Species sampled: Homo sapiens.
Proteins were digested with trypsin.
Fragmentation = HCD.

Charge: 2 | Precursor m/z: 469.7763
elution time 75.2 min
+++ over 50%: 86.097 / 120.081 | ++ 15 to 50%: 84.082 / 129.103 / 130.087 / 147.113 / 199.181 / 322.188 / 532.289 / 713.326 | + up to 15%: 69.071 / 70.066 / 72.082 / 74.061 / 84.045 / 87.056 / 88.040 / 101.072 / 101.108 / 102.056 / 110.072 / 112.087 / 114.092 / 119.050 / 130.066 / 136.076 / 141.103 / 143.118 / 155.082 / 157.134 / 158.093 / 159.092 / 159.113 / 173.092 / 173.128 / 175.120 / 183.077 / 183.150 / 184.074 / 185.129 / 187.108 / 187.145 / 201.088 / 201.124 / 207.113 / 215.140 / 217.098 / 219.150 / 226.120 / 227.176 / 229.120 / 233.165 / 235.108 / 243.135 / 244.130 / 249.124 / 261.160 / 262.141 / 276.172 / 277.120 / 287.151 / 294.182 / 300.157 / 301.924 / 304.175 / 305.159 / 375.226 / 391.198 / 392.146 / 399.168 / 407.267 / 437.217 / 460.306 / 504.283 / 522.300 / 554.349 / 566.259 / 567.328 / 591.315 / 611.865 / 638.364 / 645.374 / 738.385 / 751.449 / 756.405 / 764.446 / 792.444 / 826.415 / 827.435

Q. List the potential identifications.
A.
1. FRLDIFK [95%]

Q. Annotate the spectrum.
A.
- y1, 147.113
- y2, 294.182
- y3, 407.267
- b2, 304.175
- b4, 532.289
- b5, 645.374
- b6, 792.444
- y1-H2O, 129.103
- y1-NH3, 130.087
- y2-H2O, 276.172
- y4-H2O, 504.283
- b2-NH3, 287.151
- a6, 764.446
- internal-LD-CO, 201.124
- internal-LD, 229.120
- internal-IF-CO, 233.165
- internal-IF, 261.160
- imm(K-NH3), 84.082
- imm(L/I), 86.097
- imm(D), 88.040
- imm(K), 101.108
- imm(R-NH3), 112.087
- imm(F), 120.081
Likely also present: ILFEDFR (2+, m/z 470.25): y1 175.120, b2 227.176, y2 322.188, y3 437.217, y4 566.259, y5 713.326, y6 826.415